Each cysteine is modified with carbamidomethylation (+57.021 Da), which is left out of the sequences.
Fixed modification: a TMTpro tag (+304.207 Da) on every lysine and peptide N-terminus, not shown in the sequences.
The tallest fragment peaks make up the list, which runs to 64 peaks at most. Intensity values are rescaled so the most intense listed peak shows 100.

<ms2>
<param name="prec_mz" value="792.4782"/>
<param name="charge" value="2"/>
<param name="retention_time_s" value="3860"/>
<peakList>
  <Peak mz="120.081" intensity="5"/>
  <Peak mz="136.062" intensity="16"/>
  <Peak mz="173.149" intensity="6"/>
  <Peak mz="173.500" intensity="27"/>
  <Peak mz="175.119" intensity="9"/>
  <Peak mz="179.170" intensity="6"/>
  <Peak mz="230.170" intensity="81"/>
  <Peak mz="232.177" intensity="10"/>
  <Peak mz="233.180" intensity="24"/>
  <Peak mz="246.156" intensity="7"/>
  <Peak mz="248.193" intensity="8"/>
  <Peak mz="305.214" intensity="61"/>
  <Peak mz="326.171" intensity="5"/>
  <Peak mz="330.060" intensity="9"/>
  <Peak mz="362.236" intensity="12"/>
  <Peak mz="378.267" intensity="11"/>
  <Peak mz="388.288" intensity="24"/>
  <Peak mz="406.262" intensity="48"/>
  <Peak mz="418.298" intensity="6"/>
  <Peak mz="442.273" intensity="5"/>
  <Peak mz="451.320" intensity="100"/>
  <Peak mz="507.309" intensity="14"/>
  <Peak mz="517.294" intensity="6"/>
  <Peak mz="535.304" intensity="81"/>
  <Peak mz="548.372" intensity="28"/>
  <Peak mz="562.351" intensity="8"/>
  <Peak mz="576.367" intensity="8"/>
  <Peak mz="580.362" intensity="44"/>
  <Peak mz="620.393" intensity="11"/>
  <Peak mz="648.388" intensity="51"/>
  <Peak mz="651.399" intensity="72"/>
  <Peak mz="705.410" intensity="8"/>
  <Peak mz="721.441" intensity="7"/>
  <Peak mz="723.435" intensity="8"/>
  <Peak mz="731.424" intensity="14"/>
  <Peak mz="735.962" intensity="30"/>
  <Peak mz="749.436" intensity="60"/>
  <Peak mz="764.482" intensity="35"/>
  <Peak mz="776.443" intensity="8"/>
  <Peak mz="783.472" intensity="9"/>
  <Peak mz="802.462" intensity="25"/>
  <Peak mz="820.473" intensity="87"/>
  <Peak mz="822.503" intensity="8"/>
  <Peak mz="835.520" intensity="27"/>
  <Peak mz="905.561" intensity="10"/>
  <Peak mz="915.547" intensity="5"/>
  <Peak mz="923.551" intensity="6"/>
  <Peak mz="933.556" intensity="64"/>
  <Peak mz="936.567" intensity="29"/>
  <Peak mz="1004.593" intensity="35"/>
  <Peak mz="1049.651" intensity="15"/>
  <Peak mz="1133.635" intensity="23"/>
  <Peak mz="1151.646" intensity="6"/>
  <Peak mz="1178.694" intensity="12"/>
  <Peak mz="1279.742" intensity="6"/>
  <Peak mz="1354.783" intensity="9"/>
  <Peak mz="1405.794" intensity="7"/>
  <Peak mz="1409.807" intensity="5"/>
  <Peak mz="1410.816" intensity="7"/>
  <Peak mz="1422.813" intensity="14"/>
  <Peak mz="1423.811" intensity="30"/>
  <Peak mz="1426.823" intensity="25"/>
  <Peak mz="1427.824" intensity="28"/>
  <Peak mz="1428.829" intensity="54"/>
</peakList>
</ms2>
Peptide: TELTALAEK (confidence 99%)
Formula: C58[13C]14H124N12[15N]4O22 | Monoisotopic mass: 1582.9427 Da | Bonds covered: 8 of 8 | Protein: Golgin subfamily A member 4 (Golga4, Q5U4E6) | Location: 649-657 | Taxon: Rattus norvegicus | Residues whose order the peaks leave open: none
Peak labels: 305.214 is intact tag, 378.267 is a1, 406.262 is b1, 451.320 is y1, 507.309 is a2, 517.294 is b2-18, 535.304 is b2, 562.351 is y2-18, 580.362 is y2, 620.393 is a3, 648.388 is b3, 651.399 is y3, 721.441 is a4, 731.424 is b4-18, 749.436 is b4, 764.482 is y4, 783.472 is parent-18^2, 802.462 is b5-18, 820.473 is b5, 835.520 is y5, 905.561 is a6, 915.547 is b6-18, 933.556 is b6, 936.567 is y6, 1004.593 is b7, 1049.651 is y7, 1133.635 is b8, 1178.694 is y8

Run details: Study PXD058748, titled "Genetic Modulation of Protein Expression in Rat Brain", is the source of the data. The sample derives from Rattus norvegicus. Sample conditions: material: whole brain. Digestion was done with trypsin. Spectra from Orbitrap Fusion, fragmentation method HCD.